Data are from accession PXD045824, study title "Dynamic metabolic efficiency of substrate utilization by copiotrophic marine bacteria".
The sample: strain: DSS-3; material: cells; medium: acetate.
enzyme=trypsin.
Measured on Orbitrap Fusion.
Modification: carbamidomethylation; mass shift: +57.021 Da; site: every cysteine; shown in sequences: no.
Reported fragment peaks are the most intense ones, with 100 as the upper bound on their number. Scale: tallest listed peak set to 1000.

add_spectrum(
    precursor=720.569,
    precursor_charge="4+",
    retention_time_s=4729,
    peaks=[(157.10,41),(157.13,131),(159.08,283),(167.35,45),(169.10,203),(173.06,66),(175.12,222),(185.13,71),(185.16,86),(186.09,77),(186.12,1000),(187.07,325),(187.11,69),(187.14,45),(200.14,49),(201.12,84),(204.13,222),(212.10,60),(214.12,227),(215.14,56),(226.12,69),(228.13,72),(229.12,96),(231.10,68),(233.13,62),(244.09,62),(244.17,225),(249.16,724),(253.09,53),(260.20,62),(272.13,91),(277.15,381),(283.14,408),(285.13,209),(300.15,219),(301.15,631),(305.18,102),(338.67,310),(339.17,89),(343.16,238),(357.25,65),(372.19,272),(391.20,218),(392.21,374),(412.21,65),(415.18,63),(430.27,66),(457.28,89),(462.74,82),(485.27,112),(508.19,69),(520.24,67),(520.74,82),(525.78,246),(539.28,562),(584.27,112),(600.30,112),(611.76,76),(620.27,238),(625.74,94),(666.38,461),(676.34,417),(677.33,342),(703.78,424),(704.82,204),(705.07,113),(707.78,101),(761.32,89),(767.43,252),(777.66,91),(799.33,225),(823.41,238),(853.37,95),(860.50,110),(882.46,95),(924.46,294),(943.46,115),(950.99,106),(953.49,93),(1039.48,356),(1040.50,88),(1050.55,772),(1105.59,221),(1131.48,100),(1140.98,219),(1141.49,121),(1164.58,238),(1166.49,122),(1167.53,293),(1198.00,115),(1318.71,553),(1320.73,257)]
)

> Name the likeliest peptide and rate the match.
GKDALDGGEGDDHM[Oxidation]LGGAGADTFHFSTGK [firm, 99%]

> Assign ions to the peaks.
169.10: b2-NH3 | 186.09: internal-GGA | 186.12: b2 | 187.11: y2-NH3 | 204.13: y2 | 226.12: y6+++ | 228.13: internal-LGG | 244.09: internal-GGE | 283.14: b3-H2O | 300.15: internal-DAL | 301.15: b3 | 305.18: y3 | 338.67: y6++ | 343.16: internal-LDGG | 372.19: b4 | 392.21: y4 | 412.21: y7++ | 415.18: internal-DALD | 457.28: a5 | 462.74: y8++ | 485.27: b5 | 520.24: y9++ | 520.74: y9++ isotope | 539.28: y5 | 584.27: y11++ | 600.30: b6 | 676.34: y6 | 707.78: b14++ | 823.41: y7 | 924.46: y8 | 1039.48: y9 | 1131.48: y23-H2O++ | 1198.00: y24++
Another precursor seems to contribute: YLNPADTPPDLPK (2+), giving 244.17: y2 | 277.15: b2 | 357.25: y3 | 391.20: b3 | 666.38: y6 | 767.43: y7 | 882.46: y8 | 953.49: y9 | 1164.58: y11